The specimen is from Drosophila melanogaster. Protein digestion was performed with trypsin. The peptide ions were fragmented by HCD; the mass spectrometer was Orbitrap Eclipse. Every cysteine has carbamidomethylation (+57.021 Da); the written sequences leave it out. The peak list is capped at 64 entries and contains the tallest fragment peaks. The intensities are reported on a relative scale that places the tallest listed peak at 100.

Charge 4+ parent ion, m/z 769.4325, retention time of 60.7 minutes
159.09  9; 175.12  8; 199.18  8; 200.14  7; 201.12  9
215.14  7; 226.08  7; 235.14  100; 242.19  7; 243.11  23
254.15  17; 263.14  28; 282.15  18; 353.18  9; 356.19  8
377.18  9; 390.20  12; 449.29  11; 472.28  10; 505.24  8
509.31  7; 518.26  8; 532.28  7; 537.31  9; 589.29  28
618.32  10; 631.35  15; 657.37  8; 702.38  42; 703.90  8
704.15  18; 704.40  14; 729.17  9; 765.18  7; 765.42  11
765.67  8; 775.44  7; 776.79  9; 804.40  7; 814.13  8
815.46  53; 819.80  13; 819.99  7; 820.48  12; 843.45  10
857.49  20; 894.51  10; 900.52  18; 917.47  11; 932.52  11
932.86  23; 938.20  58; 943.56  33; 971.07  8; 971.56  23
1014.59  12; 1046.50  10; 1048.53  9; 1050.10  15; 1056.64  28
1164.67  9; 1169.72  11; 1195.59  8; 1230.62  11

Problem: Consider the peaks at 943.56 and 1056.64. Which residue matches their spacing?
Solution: The gap amounts to 113.08; the matching residue is leucine or isoleucine (L/I) at residue mass 113.08.

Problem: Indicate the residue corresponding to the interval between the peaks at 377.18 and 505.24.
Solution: Between the peaks lies a gap of 128.06, matching glutamine (Q), for which the residue mass is 128.06.

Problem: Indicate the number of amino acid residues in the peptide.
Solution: Its length is 28 residues.

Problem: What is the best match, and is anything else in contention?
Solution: YVNQLETKASSSKELNLLLKILAQGGEK, 99%

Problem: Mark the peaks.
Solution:
internal-KA	200.14
a2	235.14
internal-LK	242.19
internal-NQ	243.11
b2	263.14
internal-NQL	356.19
b3	377.18
y4	390.20
y9++	472.28
b4	505.24
y5	518.26
y6	589.29
b5	618.32
y7	702.38
y26++++	703.90
y26++++ iso1	704.15
y26++++ iso2	704.40
p-NH3++++	765.18
p-NH3++++ iso1	765.42
p-NH3++++ iso2	765.67
y22+++	776.79
y8	815.46
y23+++	819.80
y15++	819.99
y24+++	857.49
y26+++	938.20
y9	943.56
y18++	971.07
y19++	1014.59
y20++	1050.10
y10	1056.64
y22++	1164.67
y11	1169.72